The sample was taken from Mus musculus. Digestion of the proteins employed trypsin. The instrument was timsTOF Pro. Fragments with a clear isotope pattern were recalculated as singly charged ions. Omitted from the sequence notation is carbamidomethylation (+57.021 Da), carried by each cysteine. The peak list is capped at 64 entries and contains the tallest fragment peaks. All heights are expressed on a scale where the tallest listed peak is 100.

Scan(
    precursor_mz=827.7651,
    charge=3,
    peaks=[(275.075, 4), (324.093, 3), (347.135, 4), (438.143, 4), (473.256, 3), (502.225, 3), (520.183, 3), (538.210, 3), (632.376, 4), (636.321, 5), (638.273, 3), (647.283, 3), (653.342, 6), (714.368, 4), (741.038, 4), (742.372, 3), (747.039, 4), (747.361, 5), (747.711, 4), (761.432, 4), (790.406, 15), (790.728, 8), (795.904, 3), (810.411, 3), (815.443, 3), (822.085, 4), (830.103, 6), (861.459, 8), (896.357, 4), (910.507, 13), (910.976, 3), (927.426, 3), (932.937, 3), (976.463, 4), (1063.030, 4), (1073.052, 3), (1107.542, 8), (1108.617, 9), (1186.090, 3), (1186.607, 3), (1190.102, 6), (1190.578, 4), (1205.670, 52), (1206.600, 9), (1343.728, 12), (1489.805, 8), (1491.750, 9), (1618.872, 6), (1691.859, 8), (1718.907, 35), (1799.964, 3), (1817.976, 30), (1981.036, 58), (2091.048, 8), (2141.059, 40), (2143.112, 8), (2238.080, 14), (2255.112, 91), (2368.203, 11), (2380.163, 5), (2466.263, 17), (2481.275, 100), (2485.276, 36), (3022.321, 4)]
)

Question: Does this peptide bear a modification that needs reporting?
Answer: No, none.

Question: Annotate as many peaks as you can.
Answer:
632.376: y(5)+
1108.617: y(9)+
1205.670: y(10)+ +P
1489.805: y(12)+ +FH
1718.907: y(14)+ +TQ
1817.976: y(15)+ +V
1981.036: y(16)+ +Y
2141.059: y(17)+ +C
2255.112: y(18)+ +N
2368.203: y(19)+ +L
2091.048: b(17)+
1799.964: y(15)-H2O+
2238.080: y(18)-NH3+
647.283: b(5)-NH3+
822.085: prec-NH3+++
2481.275: prec+
438.143: int(NCY)

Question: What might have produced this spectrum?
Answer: ILNCYVTQFHPPHIEIQMLK
Conf.: 99%

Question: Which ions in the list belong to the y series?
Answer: y5, y9, y10, y12, y14, y15, y16, y17, y18 and y19.

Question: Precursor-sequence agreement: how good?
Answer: The mass error is +1.1 ppm, as the calculated m/z is 827.7642.